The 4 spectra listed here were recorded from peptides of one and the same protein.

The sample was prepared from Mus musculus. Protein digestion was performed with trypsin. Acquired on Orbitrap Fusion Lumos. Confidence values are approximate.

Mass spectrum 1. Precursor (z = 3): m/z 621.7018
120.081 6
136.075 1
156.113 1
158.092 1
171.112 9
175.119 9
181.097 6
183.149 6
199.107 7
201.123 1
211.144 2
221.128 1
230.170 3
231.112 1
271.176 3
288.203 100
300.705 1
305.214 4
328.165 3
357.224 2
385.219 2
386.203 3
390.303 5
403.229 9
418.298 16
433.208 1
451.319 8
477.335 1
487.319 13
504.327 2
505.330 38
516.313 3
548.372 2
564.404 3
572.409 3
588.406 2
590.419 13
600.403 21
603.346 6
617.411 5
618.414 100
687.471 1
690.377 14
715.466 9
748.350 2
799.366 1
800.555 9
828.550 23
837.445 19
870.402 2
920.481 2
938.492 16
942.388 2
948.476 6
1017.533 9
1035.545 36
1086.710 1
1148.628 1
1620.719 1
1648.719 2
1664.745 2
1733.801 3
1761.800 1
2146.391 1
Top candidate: (tmtpro)-ISLPLPTFSSLN(deam)LR
Probability: 99%
Fragment assignments: y1 (175.119), y2 (288.203), y3 (403.229), y4 (516.313), y5 (603.346), y6 (690.377), y7 (837.445), y8 (938.492), y9 (1035.545), y10 (1148.628), b1 (418.298), b2 (505.330), b3 (618.414), b4 (715.466), b5 (828.550), y1-NH3 (158.092), y2-NH3 (271.176), y3-H2O (385.219), y3-NH3 (386.203), y8-H2O (920.481), y9-H2O (1017.533), b2-H2O (487.319), b3-H2O (600.403), a1 (390.303), a2 (477.335), a3 (590.419), a4 (687.471), a5 (800.555), int. PT-CO (171.112), int. PT-H2O (181.097), int. LP-CO (183.149), int. PT (199.107), int. SL (201.123), int. LP (211.144), int. PTFS (433.208), immonium F (120.081), whole tag (305.214)

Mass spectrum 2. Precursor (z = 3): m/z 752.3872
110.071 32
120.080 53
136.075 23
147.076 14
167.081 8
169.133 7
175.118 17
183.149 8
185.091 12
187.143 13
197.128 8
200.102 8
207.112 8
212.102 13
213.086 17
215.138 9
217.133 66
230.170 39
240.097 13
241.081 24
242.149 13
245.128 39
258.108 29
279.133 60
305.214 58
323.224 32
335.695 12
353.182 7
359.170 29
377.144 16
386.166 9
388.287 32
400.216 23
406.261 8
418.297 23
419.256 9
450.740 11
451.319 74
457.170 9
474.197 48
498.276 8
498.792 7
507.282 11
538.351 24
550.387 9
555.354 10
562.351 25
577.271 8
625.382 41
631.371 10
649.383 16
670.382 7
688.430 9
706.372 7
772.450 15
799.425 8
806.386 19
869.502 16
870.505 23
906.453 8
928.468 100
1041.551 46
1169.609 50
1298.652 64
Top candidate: (tmtpro)-LHDEEIQELQAQIQEQ
Probability: 99%
Fragment assignments: y1 (147.076), b1 (418.297), b2 (555.354), b3 (670.382), b3 2+ (335.695), b4 (799.425), b4 2+ (400.216), b5 (928.468), b6 (1041.551), b7 (1169.609), b8 (1298.652), b9 2+ (706.372), y2-H2O (258.108), y3-H2O (386.166), immonium H (110.071), whole tag (305.214)

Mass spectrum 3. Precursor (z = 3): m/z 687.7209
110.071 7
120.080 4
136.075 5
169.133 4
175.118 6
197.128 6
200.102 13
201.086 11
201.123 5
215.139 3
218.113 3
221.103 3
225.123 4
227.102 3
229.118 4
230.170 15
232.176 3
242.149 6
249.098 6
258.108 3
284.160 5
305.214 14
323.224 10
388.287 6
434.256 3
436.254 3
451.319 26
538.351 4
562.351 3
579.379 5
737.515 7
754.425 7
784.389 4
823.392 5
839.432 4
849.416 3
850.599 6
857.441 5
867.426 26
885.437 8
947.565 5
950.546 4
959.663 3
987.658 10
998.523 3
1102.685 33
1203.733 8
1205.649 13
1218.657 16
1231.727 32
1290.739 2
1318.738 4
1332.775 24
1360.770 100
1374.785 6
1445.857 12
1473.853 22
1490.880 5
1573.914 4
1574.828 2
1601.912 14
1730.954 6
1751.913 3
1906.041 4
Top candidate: (tmtpro)-K(tmtpro)LHDEEIQELQA
Probability: 99%
Fragment assignments: y2 (218.113), b1 (737.515), b2 (850.599), b3 (987.658), b4 (1102.685), b5 (1231.727), b6 (1360.770), b7 (1473.853), b8 (1601.912), b9 (1730.954), y2-H2O (200.102), y2-NH3 (201.086), a3 (959.663), a5 (1203.733), a6 (1332.775), a7 (1445.857), a8 (1573.914), int. IQ (242.149), int. QE (258.108), immonium H (110.071), whole tag (305.214)

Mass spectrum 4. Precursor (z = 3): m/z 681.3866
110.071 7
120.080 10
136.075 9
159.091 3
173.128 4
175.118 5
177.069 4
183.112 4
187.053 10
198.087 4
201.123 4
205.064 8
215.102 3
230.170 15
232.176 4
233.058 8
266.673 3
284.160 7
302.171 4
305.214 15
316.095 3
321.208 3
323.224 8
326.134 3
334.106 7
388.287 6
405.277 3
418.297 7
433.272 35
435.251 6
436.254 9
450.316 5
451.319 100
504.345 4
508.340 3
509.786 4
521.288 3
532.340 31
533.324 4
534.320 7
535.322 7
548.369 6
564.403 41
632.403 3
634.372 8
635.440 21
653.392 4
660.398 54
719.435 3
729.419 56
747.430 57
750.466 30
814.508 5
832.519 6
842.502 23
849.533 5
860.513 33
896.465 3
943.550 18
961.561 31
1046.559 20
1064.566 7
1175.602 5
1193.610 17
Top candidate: (tmtpro)-QVQSLTCEVDALK(tmtpro)
Probability: 99%
Fragment assignments: y1 (451.319), y2 (564.403), y3 (635.440), y4 (750.466), y5 (849.533), b1 (433.272), b2 (532.340), b3 (660.398), b4 (747.430), b5 (860.513), b6 (961.561), b7 (1064.566), b8 (1193.610), b4-H2O (729.419), b5-H2O (842.502), b6-H2O (943.550), b7-H2O (1046.559), b8-H2O (1175.602), a1 (405.277), a2 (504.345), a3 (632.403), a4 (719.435), a5 (832.519), int. SL-CO (173.128), int. TC-CO (177.069), int. SL-H2O (183.112), int. TC-H2O (187.053), int. SL (201.123), int. TC (205.064), int. VD (215.102), int. CE (233.058), int. SLT-H2O (284.160), int. SLT (302.171), int. TCE-H2O (316.095), int. TCE (334.106), whole tag (305.214)

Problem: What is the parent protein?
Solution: Vimentin (Vim, P20152).

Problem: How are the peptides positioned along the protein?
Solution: KLHDEEIQELQA (236-247), LHDEEIQELQAQIQEQ (237-252), QVQSLTCEVDALK (322-334), ISLPLPTFSSLNLR (411-424).

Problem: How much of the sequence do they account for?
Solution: 44/466 residues (9%).